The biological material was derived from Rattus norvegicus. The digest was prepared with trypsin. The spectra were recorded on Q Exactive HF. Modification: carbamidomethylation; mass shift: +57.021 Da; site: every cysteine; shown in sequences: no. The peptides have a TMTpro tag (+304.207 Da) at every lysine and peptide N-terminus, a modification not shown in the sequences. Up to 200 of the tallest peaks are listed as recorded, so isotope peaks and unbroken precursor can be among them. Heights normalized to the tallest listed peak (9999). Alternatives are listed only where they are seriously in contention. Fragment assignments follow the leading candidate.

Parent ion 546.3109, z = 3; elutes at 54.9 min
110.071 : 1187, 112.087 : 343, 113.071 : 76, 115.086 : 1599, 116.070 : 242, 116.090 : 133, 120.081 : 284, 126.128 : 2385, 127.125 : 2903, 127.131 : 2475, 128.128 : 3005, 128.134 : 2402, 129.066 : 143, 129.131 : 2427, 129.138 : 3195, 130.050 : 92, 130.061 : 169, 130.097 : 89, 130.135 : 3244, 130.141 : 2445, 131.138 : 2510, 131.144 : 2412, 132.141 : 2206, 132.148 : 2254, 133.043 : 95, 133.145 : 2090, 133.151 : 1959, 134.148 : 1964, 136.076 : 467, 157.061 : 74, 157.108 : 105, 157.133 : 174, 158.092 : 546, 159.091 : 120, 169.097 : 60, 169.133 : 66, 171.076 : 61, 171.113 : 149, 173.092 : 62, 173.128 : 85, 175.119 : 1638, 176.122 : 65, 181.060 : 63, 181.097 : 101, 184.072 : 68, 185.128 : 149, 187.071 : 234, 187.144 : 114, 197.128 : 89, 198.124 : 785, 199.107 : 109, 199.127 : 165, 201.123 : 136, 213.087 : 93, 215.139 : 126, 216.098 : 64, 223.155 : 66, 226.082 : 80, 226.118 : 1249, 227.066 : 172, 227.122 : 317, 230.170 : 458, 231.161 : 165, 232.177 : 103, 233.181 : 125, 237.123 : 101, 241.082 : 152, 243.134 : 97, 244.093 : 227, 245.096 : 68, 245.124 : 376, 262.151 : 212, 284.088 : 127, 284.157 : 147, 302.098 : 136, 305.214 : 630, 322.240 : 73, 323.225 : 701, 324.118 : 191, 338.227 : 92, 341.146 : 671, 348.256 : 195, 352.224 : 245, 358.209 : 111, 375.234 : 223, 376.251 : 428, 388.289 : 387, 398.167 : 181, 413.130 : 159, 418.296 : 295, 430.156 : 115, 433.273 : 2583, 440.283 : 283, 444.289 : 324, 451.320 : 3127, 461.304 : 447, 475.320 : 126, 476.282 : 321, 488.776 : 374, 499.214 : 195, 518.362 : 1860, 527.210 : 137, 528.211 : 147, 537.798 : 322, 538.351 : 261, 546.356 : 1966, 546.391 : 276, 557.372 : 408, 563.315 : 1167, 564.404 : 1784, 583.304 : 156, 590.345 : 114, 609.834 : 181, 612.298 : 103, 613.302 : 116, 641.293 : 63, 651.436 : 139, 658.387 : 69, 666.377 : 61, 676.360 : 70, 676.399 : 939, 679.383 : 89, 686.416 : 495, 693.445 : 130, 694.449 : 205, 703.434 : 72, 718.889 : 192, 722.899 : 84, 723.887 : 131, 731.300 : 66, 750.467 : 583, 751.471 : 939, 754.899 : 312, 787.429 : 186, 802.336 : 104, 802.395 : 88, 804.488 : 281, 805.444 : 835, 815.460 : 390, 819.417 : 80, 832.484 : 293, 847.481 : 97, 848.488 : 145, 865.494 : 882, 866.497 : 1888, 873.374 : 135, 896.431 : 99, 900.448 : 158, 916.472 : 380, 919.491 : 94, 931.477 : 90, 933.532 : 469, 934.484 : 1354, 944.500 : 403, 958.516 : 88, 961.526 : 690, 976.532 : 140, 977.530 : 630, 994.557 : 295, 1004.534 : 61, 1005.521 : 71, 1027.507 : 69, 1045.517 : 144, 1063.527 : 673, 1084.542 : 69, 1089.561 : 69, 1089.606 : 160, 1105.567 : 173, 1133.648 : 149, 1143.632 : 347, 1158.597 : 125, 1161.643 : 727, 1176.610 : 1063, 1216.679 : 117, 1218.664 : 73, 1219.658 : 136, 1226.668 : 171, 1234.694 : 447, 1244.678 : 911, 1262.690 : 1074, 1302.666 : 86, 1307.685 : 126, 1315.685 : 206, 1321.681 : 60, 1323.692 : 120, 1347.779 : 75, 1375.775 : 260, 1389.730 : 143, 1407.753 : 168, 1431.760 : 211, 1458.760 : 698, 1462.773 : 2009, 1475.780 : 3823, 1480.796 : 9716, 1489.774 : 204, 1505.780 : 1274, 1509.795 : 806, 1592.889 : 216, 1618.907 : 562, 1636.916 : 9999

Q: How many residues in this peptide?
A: Length: 11 residues.

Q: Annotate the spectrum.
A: y1 +R (175.12); y2 +S (262.15); y3 +L (375.23); y4 +T (476.28); y5 +S (563.32); y6 +L (676.40); y7 +E (805.44); y8 +E (934.48); y9 +E (1063.53); y10 +L (1176.61); b1 2+ +R (231.16); b3 2+ +LE (352.22); b4 +E (832.48); b5 +E (961.53); b7 +LS (1161.64); b8 +T (1262.69); b9 +L (1375.78); y1-H2O (157.11); y1-NH3 (158.09); y2-NH3 (245.12); y3-NH3 (358.21); y6-H2O (658.39); y7-H2O (787.43); y8-H2O (916.47); y9-H2O (1045.52); y10-H2O (1158.60); b2-NH3 (557.37); b3-NH3 (686.42); b4-NH3 (815.46); b5-NH3 (944.50); b7-H2O (1143.63); b8-H2O (1244.68); b9-H2O 2+ (679.38); b10-H2O 2+ (722.90); a4 (804.49); a5 (933.53); a7 (1133.65); a8 (1234.69); a9 (1347.78); precursor (1636.92); imm R-NH3 (112.09); whole tag (305.21); reporter (126.13); reporter (127.13); reporter (127.13); reporter (128.13); reporter (128.13); reporter (129.13); reporter (129.14); reporter (130.14); reporter (130.14); reporter (131.14); reporter (131.14); reporter (132.14); reporter (132.15); reporter (133.15); reporter (133.15); reporter (134.15); y1 isotope (176.12)

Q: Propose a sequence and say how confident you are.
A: RLEEELSTLSR
Match probability: 99%